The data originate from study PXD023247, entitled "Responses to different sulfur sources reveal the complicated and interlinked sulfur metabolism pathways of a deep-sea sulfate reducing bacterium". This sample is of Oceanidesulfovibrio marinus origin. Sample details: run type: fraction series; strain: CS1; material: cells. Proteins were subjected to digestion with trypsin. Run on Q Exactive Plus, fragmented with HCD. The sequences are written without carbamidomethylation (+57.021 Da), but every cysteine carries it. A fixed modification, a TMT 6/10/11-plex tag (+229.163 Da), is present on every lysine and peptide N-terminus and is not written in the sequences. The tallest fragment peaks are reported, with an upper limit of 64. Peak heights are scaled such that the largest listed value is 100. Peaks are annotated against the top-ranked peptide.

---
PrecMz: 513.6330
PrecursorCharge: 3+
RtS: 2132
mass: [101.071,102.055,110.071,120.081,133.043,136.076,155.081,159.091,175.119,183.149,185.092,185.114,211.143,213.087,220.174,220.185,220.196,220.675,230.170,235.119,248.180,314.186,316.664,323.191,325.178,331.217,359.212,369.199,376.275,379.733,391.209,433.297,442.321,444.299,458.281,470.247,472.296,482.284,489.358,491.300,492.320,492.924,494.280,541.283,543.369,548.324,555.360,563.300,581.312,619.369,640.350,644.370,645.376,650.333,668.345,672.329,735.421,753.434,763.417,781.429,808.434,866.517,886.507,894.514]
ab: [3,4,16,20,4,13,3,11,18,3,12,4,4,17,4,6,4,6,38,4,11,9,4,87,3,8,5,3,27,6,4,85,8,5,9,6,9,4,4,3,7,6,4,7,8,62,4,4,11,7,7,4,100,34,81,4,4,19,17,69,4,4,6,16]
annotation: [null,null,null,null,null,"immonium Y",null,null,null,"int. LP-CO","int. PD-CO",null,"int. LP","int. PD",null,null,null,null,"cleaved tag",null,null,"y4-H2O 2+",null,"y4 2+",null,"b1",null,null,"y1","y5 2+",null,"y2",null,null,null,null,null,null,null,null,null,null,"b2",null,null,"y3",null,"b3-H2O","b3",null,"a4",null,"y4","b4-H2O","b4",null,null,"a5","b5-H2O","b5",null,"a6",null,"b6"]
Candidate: TYSSILPDGK
Estimated confidence: 99%
Elemental formula: C64[13C]8H117N13[15N]2O21 | Mass error: +0.9 ppm | Backbone bonds with an ion: 9 of 9 | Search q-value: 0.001 | Order taken from the database: none